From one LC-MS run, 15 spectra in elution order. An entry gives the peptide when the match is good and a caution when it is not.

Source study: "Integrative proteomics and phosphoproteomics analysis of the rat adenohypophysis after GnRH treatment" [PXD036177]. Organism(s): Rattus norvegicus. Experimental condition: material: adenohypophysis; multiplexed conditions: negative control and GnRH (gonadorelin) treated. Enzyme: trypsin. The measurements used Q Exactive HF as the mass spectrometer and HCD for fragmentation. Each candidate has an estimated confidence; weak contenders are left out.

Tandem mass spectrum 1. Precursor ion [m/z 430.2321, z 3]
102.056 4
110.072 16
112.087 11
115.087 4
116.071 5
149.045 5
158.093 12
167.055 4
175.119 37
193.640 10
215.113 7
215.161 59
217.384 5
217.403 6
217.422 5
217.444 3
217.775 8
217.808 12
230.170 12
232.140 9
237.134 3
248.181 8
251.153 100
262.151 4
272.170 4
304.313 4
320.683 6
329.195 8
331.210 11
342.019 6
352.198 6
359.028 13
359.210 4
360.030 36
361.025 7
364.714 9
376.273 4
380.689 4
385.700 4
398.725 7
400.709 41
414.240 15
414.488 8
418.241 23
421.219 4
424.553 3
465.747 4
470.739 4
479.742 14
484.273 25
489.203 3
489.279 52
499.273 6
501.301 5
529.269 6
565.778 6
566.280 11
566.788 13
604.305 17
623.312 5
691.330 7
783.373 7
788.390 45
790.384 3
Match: unidentified

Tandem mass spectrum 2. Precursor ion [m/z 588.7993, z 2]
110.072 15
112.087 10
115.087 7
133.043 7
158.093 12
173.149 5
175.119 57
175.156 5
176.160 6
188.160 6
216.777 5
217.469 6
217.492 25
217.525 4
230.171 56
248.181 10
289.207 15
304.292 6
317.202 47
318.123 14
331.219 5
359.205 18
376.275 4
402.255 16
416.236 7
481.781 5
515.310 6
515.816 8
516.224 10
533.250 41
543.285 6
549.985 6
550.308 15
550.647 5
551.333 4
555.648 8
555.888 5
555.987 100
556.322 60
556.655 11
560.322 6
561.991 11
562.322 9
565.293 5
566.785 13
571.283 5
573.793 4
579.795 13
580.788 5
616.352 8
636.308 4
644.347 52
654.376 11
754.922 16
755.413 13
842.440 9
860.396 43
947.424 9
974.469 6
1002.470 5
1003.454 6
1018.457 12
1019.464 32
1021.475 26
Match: (+229.16)-SPTEPTC(+57.02)R (tentative)
Peak assignments: {"112.087": "imm R-NH3", "133.043": "imm C(cam)", "158.093": "y1-NH3", "175.119": "y1", "230.171": "intact tag", "289.207": "a1", "317.202": "b1", "318.123": "y2-NH3", "516.224": "y4-NH3", "533.250": "y4", "579.795": "p-H2O++", "616.352": "a4", "644.347": "b4", "842.440": "b6", "860.396": "y7", "1002.470": "b7"}

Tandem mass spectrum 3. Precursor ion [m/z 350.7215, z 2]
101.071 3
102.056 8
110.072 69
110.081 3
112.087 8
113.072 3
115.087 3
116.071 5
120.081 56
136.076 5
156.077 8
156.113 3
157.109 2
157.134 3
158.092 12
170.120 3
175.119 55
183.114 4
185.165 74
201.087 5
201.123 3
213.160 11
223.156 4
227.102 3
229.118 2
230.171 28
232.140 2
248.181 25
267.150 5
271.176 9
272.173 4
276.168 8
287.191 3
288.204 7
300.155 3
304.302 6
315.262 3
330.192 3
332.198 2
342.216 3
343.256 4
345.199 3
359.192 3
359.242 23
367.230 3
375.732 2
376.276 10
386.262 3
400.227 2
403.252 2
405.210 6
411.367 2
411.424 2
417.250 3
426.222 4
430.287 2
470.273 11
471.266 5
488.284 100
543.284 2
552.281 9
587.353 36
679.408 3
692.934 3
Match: unassigned

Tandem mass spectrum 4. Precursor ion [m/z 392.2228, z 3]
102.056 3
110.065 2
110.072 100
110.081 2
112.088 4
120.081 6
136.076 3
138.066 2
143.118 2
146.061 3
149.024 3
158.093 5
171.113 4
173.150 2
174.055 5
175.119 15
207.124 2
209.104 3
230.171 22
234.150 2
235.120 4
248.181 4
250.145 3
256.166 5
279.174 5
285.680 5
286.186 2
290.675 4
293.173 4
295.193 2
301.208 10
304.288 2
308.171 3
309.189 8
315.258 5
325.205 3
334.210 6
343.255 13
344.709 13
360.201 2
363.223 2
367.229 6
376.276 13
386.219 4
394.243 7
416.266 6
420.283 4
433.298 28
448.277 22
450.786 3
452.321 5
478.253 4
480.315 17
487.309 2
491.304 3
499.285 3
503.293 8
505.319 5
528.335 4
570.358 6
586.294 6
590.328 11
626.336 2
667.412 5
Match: (+229.16)-AFHSSAGLR (leaning)
Peak assignments: {"110.072": "imm H", "112.088": "imm R-NH3", "120.081": "imm F", "143.118": "int(GL-CO)", "158.093": "y1-NH3", "171.113": "int(GL)", "175.119": "y1", "230.171": "intact tag", "293.173": "b3++", "301.208": "b1", "386.219": "p-H2O+++", "416.266": "y4", "420.283": "a2", "448.277": "b2", "503.293": "y5", "590.328": "y6"}

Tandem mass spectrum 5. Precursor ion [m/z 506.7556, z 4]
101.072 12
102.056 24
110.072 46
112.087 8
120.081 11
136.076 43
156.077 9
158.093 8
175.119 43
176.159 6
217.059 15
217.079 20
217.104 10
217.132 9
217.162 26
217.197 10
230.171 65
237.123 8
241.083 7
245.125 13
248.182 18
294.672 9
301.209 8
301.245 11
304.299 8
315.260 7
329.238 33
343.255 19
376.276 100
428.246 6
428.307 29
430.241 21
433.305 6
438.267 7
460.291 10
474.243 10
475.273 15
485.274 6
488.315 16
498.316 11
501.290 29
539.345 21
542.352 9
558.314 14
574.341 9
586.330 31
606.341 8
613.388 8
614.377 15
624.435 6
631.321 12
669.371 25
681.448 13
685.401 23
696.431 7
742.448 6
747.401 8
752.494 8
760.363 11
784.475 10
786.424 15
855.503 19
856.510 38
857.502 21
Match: not identified

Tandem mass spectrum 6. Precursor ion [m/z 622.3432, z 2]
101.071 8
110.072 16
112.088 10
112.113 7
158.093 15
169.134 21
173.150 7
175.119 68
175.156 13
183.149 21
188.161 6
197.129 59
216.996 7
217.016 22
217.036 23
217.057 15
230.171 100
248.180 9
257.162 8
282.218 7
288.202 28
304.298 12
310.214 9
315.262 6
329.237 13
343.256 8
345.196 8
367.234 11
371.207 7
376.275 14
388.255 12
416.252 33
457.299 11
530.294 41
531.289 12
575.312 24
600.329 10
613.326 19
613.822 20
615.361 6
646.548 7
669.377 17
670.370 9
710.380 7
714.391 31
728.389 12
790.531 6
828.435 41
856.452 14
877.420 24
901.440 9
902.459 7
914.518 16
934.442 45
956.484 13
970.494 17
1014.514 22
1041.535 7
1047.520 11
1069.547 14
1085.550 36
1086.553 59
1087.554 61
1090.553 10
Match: (+229.16)-WNPTQNVR (fairly confident)
Monoisotopic mass: 1242.6672 Da | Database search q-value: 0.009
Peak assignments: {"101.071": "imm Q", "112.088": "imm R-NH3", "158.093": "y1-NH3", "175.119": "y1", "230.171": "intact tag", "257.162": "y2-NH3", "371.207": "y3-NH3", "388.255": "a1", "416.252": "b1", "530.294": "b2", "613.822": "p-NH3++", "710.380": "b4-H2O", "714.391": "y6", "728.389": "b4", "828.435": "y7", "856.452": "b5", "970.494": "b6"}

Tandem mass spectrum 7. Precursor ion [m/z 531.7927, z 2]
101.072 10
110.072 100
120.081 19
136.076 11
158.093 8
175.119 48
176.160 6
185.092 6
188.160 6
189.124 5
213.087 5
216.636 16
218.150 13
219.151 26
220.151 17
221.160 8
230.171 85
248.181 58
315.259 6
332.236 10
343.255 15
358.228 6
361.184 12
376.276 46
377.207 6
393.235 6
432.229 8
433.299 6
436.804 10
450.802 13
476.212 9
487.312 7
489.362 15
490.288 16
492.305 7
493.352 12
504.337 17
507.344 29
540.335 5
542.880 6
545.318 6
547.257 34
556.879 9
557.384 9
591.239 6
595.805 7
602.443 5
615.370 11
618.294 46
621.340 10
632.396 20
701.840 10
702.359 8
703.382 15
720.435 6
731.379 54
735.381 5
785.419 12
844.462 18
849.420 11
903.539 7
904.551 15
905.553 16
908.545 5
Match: unidentified

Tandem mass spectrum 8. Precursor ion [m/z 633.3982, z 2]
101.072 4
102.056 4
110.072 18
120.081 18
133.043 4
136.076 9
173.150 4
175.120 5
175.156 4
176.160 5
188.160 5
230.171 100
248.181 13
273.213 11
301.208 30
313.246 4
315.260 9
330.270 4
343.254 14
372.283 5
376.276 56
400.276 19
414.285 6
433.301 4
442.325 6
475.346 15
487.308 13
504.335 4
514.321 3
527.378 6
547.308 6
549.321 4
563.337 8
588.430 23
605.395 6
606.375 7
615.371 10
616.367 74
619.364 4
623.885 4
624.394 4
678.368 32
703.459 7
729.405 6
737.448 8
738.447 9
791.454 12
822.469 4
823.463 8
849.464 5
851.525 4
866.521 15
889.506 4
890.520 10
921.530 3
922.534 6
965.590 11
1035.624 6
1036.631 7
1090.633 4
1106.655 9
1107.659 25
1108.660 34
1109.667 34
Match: unassigned

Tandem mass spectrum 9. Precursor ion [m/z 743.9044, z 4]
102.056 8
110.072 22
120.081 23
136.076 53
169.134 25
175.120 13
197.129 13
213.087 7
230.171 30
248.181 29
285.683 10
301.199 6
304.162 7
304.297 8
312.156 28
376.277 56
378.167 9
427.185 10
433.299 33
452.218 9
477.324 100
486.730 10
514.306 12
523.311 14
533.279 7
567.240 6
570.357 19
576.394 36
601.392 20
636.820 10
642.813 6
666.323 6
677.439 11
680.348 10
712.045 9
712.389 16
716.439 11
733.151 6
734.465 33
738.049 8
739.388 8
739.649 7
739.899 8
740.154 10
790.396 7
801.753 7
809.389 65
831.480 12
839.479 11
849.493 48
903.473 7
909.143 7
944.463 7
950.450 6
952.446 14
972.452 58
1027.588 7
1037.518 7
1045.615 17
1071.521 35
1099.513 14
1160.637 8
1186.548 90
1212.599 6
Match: no confident match
Some peaks fit a peptide that may have been co-isolated: (+229.16)-TDSFEYVDPVDGTVTK(+229.16), 3+, precursor 744.39. Ions: y1 376.277, y2 477.324, b3 533.279, y3 576.394, y4 677.439, b4 680.348, y5 734.465, b5 809.389, y6 849.493, b6 972.452, y8 1045.615, b7 1071.521, y9 1160.637, b8 1186.548

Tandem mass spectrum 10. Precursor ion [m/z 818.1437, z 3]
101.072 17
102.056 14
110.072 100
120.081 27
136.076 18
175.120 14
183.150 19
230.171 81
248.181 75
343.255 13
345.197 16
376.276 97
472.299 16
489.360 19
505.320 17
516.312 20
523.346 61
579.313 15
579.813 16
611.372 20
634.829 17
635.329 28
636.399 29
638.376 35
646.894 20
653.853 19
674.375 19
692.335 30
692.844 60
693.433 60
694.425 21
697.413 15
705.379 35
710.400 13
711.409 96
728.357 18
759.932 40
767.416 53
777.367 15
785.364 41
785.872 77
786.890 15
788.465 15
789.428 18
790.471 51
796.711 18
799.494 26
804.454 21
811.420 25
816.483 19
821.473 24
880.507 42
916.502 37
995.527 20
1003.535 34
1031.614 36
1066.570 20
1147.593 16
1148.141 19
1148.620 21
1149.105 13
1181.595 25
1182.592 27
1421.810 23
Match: none found

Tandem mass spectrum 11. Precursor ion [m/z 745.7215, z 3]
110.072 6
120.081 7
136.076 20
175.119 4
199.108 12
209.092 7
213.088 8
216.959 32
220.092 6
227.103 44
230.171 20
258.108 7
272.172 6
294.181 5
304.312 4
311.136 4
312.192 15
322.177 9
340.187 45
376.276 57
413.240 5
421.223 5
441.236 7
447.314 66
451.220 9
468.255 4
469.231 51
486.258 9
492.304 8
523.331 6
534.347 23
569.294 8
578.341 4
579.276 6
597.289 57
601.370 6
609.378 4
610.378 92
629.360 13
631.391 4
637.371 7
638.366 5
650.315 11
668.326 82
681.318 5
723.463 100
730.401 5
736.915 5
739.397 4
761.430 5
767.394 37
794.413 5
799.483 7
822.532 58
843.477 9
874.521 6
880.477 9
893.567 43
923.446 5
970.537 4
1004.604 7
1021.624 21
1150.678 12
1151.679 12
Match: (+229.16)-VYHPDYNNELTQFLPR (doubtful)
Peak assignments: {"110.072": "imm H", "120.081": "imm F", "136.076": "imm Y", "175.119": "y1", "230.171": "intact tag", "272.172": "y2", "322.177": "y5-NH3++", "421.223": "b5++", "492.304": "b2", "601.370": "a3", "629.360": "b3", "681.318": "b9++", "761.430": "y6", "874.521": "y7"}

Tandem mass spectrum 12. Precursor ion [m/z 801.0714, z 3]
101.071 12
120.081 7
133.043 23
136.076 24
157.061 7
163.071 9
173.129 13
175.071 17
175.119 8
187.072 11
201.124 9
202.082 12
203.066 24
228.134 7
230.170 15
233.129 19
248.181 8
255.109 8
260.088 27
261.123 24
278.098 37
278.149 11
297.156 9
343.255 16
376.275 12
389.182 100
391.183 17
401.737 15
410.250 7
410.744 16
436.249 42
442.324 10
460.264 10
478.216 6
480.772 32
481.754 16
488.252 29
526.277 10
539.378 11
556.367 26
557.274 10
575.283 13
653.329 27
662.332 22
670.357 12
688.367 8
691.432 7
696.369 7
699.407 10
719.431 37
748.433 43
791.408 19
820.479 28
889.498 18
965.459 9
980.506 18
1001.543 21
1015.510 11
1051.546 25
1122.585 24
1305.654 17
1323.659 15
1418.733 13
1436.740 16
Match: unidentified

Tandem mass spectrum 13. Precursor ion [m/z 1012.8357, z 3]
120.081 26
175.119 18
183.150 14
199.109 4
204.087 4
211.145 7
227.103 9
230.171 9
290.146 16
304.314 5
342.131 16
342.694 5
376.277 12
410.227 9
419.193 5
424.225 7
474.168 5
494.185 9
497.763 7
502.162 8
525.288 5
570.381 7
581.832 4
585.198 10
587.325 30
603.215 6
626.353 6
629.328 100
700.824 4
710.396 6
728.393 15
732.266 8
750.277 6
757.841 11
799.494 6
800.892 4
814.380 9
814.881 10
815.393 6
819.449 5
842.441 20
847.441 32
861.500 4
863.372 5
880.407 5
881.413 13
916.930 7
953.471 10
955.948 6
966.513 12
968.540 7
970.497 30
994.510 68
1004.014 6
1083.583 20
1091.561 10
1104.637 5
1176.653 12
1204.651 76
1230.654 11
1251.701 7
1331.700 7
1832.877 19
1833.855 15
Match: no peptide assigned

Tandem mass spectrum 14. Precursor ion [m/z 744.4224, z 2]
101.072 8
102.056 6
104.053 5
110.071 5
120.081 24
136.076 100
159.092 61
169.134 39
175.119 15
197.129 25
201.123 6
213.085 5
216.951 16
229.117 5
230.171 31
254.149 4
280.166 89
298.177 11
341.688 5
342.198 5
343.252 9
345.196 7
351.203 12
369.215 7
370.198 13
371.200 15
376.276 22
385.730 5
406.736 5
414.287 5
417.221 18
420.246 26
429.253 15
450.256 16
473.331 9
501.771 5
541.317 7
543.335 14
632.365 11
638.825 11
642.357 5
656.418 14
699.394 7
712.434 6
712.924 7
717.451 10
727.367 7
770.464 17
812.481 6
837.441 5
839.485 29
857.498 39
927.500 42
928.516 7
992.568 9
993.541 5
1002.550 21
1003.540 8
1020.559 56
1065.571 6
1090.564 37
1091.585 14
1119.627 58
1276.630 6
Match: no reliable match

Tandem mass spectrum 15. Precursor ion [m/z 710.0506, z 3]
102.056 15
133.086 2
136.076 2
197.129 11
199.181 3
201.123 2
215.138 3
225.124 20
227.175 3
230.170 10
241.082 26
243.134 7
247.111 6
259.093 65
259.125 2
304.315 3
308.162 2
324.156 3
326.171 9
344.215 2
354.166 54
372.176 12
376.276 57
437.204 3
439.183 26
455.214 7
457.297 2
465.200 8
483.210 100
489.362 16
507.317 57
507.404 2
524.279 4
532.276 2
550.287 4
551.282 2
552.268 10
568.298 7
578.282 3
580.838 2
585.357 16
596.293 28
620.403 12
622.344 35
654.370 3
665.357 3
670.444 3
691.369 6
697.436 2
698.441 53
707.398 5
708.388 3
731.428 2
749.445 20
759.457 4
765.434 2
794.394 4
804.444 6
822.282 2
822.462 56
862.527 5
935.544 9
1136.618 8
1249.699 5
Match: not identified